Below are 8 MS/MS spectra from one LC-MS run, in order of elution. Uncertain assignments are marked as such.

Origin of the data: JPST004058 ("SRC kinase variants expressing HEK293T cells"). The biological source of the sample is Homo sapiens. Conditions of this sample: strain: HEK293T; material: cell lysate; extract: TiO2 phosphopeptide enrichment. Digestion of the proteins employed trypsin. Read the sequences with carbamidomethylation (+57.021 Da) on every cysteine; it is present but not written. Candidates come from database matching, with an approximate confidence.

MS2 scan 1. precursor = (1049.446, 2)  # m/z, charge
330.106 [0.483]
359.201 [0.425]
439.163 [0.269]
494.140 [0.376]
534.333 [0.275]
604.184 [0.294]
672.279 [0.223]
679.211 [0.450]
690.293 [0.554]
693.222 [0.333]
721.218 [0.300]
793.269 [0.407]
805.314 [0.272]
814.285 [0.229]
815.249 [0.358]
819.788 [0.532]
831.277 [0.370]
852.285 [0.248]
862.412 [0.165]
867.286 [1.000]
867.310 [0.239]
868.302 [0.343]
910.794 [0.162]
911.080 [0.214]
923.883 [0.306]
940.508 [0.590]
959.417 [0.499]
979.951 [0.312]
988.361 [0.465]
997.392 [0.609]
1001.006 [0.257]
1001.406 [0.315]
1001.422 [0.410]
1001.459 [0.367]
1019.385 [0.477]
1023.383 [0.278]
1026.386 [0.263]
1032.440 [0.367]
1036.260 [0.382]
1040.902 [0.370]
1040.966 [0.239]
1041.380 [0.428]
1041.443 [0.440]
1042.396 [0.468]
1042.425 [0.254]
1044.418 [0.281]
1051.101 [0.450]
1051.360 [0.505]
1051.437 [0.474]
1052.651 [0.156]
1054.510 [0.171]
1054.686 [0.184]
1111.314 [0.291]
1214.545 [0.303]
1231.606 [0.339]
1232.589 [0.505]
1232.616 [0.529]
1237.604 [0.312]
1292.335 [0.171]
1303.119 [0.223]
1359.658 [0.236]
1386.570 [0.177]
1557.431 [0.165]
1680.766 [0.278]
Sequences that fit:
1. GSYY[Phospho]STGAPSGQTELSQER (doubtful)
2. GSY[Phospho]YSTGAPSGQTELSQER (doubtful)
The doubt is over which residue is modified.
Explained peaks, taking the likeliest candidate: 862.412 -> y7, 1231.606 -> y11, 1359.658 -> y13, 867.286 -> b8, 1051.360 -> b10, 1214.545 -> y11-NH3, 721.218 -> b6-H2O, 1040.902 -> precursor-NH3++

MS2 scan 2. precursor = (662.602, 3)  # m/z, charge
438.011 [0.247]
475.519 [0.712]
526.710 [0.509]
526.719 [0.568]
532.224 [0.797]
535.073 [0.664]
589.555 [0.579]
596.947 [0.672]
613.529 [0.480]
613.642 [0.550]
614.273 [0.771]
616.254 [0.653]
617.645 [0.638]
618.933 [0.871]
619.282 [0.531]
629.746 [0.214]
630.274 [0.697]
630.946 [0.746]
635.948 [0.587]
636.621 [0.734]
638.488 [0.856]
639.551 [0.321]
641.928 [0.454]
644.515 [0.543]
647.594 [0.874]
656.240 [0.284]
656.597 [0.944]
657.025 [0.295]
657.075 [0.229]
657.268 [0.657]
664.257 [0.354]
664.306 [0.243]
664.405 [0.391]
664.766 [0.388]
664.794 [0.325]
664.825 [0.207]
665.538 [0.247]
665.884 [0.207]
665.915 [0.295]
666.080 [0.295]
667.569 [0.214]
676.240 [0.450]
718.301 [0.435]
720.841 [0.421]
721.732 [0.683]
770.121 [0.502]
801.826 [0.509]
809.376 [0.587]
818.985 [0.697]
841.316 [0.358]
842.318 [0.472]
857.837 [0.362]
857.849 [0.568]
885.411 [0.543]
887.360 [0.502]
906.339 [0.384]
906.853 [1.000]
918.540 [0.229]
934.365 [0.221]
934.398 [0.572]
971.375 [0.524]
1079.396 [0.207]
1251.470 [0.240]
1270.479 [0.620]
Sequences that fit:
1. RDEMWSEGRY[Phospho]EYER (tentative)
2. RDEMWSEGRYEY[Phospho]ER (tentative)
The doubt is over which residue is modified.
From protein: Isoform 2 of Periphilin-1 (PPHLN1, Q8NEY8-2)
Protein's organism: Homo sapiens
Explained peaks, taking the likeliest candidate: 526.710 -> y7++, 857.837 -> y12++, 532.224 -> b4, 718.301 -> b5, 934.365 -> b7, 906.339 -> b13++, 1251.470 -> y9-NH3, 656.597 -> precursor-H2O+++

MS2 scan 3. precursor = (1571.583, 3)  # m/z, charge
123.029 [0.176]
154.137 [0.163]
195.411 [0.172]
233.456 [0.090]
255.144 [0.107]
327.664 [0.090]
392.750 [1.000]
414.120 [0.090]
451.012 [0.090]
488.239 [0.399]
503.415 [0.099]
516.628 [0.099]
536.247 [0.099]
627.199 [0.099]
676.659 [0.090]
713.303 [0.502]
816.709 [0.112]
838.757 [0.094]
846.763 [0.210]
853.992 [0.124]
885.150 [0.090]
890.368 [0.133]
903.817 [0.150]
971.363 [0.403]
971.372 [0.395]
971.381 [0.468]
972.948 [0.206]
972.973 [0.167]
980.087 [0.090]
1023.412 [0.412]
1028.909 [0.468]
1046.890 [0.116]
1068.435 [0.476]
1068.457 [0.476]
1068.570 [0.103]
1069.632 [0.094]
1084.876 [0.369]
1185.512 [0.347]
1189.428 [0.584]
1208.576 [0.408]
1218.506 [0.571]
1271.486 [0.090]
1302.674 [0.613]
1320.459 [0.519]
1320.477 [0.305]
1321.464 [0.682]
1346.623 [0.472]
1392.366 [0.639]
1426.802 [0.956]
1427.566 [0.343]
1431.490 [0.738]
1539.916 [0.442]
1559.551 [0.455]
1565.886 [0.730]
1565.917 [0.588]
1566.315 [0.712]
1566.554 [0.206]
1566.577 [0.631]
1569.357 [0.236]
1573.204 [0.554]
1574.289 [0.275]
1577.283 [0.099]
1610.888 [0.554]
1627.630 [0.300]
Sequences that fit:
1. VEEEPEEEPEETAEDTTEDTEQDEDEEM[Oxidation]DVGTDEEEET[Phospho]AK (tentative)
2. VEEEPEEEPEETAEDTTEDTEQDEDEEM[Oxidation]DVGT[Phospho]DEEEETAK (doubtful)
The doubt is over which residue is modified.
Explained peaks, taking the likeliest candidate: 1320.459 -> y22++, 713.303 -> b6, 971.381 -> b8, 1068.435 -> b9, 1427.566 -> b12

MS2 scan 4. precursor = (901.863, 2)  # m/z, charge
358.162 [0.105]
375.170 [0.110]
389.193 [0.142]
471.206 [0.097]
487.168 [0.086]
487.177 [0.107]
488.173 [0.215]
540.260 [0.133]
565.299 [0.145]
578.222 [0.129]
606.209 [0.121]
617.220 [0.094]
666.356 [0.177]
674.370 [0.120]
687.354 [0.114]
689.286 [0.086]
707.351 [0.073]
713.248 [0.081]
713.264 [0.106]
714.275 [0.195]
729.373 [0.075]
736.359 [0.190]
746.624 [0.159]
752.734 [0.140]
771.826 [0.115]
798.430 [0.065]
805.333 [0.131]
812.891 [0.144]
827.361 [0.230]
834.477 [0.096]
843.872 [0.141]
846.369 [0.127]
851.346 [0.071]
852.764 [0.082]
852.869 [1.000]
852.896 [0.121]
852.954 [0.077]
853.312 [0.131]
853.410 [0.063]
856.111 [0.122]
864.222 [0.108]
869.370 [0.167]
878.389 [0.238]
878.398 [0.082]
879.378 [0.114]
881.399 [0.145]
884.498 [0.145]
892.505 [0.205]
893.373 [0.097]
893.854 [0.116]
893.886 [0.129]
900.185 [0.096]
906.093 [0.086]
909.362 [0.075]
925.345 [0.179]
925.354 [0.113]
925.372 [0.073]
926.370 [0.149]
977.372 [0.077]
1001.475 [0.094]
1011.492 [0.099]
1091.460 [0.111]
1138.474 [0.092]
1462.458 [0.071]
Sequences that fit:
1. YRS[Phospho]PEPDPYLSY[Phospho]R (doubtful)
2. YRS[Phospho]PEPDPY[Phospho]LSYR (doubtful)
3. YRS[Phospho]PEPDPYLS[Phospho]YR (doubtful)
The doubt is over which residue is modified.
From protein: Dual specificity protein kinase CLK3 (CLK3, P49761)
Protein's organism: Homo sapiens
Explained peaks, taking the likeliest candidate: 878.389 -> y6, 487.168 -> b3, 713.264 -> b5, 925.345 -> b7, 389.193 -> b3-H3PO4, 827.361 -> b7-H3PO4, 852.869 -> precursor-H3PO4++

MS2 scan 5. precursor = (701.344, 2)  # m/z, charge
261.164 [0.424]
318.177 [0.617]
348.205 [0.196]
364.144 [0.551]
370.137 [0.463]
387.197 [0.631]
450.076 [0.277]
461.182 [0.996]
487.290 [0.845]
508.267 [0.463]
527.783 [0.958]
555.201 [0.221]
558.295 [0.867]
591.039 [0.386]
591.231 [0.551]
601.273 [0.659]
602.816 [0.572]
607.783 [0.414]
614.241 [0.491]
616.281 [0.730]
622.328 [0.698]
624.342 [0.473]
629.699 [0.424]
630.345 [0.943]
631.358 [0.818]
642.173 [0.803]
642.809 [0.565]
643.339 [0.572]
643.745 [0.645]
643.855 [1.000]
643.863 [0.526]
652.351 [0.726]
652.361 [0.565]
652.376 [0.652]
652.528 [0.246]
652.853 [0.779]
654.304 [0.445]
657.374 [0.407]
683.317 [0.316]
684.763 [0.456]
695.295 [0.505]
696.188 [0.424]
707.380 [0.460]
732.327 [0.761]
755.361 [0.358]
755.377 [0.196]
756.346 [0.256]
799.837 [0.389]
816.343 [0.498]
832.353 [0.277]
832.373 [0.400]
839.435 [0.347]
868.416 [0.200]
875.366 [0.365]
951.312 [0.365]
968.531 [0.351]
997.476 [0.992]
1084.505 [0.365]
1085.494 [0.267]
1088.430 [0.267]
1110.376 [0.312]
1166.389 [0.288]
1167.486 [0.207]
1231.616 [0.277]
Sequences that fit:
1. VAFSEITS[Phospho]PSKR (fairly confident)
2. VAFSEIT[Phospho]SPSKR (doubtful)
The doubt is over which residue is modified.
PTMs: phosphorylation on S8
Chemical formula: C58H97N16O22P
Intensity explained: 25%
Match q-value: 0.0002
From protein: Origin recognition complex subunit 1 (ORC1, Q13415)
Protein's organism: Homo sapiens
Explained peaks, taking the likeliest candidate: 487.290 -> y4, 654.304 -> y5, 868.416 -> y7, 997.476 -> y8, 1084.505 -> y9, 616.281 -> y10++, 318.177 -> b3, 657.374 -> y6-H3PO4, 607.783 -> y10-NH3++, 602.816 -> y11-H3PO4++, 642.809 -> y11-H2O++, 387.197 -> b4-H2O, 652.351 -> precursor-H3PO4++, 364.144 -> internal FSE

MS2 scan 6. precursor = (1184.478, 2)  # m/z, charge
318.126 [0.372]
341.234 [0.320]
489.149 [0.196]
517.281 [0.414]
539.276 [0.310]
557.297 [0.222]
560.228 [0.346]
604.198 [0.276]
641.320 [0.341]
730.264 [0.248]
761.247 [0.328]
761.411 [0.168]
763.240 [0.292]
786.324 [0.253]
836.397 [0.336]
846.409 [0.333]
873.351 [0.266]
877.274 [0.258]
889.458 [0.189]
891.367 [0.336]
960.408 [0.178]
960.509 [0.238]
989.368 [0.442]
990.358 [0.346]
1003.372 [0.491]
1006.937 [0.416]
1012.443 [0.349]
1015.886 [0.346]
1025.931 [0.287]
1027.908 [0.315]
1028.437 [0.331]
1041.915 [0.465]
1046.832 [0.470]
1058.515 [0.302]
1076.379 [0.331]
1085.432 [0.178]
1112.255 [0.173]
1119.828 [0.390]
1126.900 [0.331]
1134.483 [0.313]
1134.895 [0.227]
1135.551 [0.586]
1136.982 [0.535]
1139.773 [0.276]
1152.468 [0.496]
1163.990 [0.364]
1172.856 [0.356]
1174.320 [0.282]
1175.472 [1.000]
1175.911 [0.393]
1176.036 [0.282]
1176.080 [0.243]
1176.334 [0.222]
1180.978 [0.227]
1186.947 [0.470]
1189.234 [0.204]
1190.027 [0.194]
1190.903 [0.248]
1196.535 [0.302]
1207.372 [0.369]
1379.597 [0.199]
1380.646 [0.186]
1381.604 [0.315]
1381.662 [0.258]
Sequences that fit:
1. DTTS[Phospho]FEDISPQGVSDDSSTGSR (doubtful)
2. DTTSFEDISPQGVS[Phospho]DDSSTGSR (doubtful)
3. DTTSFEDISPQGVSDDS[Phospho]STGSR (doubtful)
The doubt is over which residue is modified.
Explained peaks, taking the likeliest candidate: 1379.597 -> y14, 1025.931 -> y19++, 318.126 -> b3, 761.247 -> b6, 989.368 -> b8, 1076.379 -> b9, 891.367 -> b8-H3PO4, 1175.472 -> precursor-H2O++

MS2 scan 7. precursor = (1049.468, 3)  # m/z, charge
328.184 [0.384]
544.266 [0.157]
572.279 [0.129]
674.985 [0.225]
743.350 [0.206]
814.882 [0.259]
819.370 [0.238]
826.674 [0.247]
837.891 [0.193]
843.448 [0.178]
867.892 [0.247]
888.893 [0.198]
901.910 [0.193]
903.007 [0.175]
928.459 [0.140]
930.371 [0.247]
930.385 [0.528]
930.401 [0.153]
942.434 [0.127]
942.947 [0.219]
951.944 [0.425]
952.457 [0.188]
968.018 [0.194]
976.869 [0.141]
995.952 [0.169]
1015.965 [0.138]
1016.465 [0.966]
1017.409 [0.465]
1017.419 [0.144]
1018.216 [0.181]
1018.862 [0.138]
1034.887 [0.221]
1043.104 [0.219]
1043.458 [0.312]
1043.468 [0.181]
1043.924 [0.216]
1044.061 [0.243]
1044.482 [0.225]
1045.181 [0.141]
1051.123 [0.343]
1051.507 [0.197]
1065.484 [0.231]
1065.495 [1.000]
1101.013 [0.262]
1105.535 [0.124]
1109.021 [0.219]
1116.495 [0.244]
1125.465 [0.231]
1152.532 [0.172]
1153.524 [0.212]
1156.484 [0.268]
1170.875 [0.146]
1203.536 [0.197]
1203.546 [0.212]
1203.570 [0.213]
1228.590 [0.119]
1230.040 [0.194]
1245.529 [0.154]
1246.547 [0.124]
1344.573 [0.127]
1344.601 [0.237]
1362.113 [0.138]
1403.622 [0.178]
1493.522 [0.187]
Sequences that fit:
1. ERTDVIQGDDVADATSEVEVSSTSETT[Phospho]PK (tentative)
2. ERTDVIQGDDVADATSEVEVSSTS[Phospho]ETTPK (doubtful)
3. ERTDVIQGDDVADATSEVEVSSTSET[Phospho]TPK (doubtful)
4. ERTDVIQGDDVADATSEVEVSST[Phospho]SETTPK (doubtful)
The doubt is over which residue is modified.
From protein: E3 SUMO-protein ligase RanBP2 (RANBP2, P49792)
Protein's organism: Homo sapiens
Explained peaks, taking the likeliest candidate: 930.385 -> y8, 1017.409 -> y9, 1116.495 -> y10, 1245.529 -> y11, 1344.601 -> y12, 1228.590 -> b11, 743.350 -> b14++, 901.910 -> b17++, 1015.965 -> b19++, 1065.495 -> b20++, 1109.021 -> b21++, 1152.532 -> b22++, 1246.547 -> b24++, 942.434 -> b18-H2O++, 1043.468 -> precursor-H2O+++

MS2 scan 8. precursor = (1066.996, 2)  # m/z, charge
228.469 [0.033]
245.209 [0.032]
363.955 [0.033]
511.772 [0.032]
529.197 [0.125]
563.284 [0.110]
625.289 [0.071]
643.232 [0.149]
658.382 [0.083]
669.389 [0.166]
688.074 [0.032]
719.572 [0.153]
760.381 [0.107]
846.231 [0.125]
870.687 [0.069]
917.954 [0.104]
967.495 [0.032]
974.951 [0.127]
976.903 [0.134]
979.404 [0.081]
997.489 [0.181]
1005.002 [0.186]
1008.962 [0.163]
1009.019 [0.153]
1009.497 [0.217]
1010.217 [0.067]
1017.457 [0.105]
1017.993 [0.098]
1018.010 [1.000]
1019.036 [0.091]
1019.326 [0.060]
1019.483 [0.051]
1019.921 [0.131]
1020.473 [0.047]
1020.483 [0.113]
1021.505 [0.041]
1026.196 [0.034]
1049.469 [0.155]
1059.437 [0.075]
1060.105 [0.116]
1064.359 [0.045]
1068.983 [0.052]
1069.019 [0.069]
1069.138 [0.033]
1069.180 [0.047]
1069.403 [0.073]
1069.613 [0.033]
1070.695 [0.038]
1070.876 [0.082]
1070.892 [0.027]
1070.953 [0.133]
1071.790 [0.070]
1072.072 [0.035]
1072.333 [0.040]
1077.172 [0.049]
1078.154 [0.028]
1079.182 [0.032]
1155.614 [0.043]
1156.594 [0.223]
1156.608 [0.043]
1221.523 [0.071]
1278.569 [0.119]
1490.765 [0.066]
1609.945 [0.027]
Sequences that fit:
1. IALLEEENSRPHTNETS[Phospho]L (leaning)
2. IALLEEENSRPHTNET[Phospho]SL (doubtful)
The doubt is over which residue is modified.
From protein: Colorectal mutant cancer protein (MCC, P23508)
Protein's organism: Homo sapiens
Explained peaks, taking the likeliest candidate: 529.197 -> y4, 643.232 -> y5, 1221.523 -> y10, 974.951 -> y16++, 669.389 -> b6, 1155.614 -> b10, 1490.765 -> b13, 917.954 -> b16++, 1018.010 -> precursor-H3PO4++, 1156.608 -> b10 isotope